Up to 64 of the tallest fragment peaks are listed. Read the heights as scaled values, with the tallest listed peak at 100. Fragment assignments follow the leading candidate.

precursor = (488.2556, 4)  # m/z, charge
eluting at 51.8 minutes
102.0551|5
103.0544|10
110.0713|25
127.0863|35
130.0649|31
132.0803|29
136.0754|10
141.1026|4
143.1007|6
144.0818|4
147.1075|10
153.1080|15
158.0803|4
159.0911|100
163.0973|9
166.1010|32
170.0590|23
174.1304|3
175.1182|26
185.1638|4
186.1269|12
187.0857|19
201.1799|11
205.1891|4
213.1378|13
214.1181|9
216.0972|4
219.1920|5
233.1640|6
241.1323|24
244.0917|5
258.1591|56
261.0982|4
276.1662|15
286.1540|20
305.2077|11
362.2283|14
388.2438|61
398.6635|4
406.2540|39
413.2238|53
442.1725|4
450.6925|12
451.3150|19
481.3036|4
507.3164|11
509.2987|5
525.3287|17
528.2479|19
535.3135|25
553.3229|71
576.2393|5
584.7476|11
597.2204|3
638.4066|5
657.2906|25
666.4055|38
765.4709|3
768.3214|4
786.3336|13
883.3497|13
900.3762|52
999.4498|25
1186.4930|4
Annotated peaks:
102.0551,Imm-E
110.0713,Imm-H
159.0911,Imm-W
175.1182,y(1)
258.1591,y(2)-H2O
276.1662,y(2)
413.2238,y(3)
442.1725,y(7)-NH3++
450.6925,y(7)++
528.2479,y(4)
584.7476,y(9)-NH3++
657.2906,y(5)
765.4709,b(4)
768.3214,y(6)-H2O
786.3336,y(6)
883.3497,y(7)-NH3
900.3762,y(7)
999.4498,y(8)
Assignment: [+304.2054]-SFLIWVNEEDHTR
Assignment confidence: 99%
Elemental formula: C81[13C]7H132N23[15N]O26
Precursor mass error: -0.9 ppm
Precursor neutral mass: 1948.993 Da
Residues the ladder does not order: S1-I4

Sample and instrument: Cleavage enzyme: trypsin. Acquired on Q Exactive.